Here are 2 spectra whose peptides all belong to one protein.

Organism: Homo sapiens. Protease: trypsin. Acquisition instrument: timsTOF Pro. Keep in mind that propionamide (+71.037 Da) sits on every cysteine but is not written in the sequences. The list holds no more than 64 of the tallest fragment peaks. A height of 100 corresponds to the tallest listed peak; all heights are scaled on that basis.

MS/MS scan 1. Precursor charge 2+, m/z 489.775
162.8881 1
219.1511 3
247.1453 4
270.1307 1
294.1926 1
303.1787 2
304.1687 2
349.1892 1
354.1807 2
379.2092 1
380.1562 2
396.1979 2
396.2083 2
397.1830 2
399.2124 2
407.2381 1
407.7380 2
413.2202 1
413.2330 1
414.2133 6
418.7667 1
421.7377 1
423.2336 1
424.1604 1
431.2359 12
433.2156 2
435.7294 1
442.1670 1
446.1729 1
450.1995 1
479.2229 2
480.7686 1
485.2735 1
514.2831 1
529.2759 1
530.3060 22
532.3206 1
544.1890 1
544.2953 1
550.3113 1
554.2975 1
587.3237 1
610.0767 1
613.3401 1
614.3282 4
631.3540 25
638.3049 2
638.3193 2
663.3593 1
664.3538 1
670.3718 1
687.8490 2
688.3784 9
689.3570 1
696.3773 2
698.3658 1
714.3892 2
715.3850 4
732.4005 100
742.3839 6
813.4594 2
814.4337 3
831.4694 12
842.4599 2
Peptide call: FVTTVQQR (0.99)
Annotation: a2 at 219.1511 | b2 at 247.1453 | y2 at 303.1787 | y7-H2O^2 at 407.2381 | y3-NH3 at 414.2133 | y3 at 431.2359 | prec-H2O^2 at 480.7686 | y4 at 530.3060 | y5-H2O at 613.3401 | y5-NH3 at 614.3282 | y5 at 631.3540 | y6-H2O at 714.3892 | y6 at 732.4005 | y7-H2O at 813.4594 | y7 at 831.4694

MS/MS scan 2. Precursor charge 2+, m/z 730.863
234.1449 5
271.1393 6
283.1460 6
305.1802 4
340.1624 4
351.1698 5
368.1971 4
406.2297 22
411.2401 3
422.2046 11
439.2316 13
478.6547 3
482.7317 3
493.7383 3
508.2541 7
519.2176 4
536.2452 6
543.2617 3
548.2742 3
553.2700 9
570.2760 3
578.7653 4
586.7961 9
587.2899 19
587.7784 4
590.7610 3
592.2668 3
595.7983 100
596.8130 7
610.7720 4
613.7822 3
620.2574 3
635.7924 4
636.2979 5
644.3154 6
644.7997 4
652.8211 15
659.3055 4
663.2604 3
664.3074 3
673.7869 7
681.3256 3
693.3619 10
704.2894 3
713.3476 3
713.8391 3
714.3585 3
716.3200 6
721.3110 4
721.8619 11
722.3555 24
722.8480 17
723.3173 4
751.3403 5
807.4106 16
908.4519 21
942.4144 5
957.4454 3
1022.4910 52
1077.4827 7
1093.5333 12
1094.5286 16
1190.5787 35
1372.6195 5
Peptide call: VGNPANTNCLTASK (0.99)
Annotation: y2 at 234.1449 | b3 at 271.1393 | y3 at 305.1802 | GNPA internal at 340.1624 | b4-NH3 at 351.1698 | b4 at 368.1971 | y4 at 406.2297 | b5-NH3 at 422.2046 | b5 at 439.2316 | b6-NH3 at 536.2452 | b6 at 553.2700 | y11-H2O^2 at 586.7961 | y11-NH3^2 at 587.2899 | y11^2 at 595.7983 | b7-H2O at 636.2979 | y12-NH3^2 at 644.3154 | y12^2 at 652.8211 | y13^2 at 681.3256 | y6 at 693.3619 | prec-H2O^2 at 721.8619 | prec-NH3^2 at 722.3555 | b8-NH3 at 751.3403 | y7 at 807.4106 | y8 at 908.4519 | b9 at 942.4144 | y9 at 1022.4910 | y10 at 1093.5333 | y10 13C at 1094.5286 | y11 at 1190.5787

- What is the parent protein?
  Malate dehydrogenase, cytoplasmic (MDH1, P40925).

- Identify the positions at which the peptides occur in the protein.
  VGNPANTNCLTASK (129-142), FVTTVQQR (223-230).

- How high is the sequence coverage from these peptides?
  Coverage 7% (22/334 residues).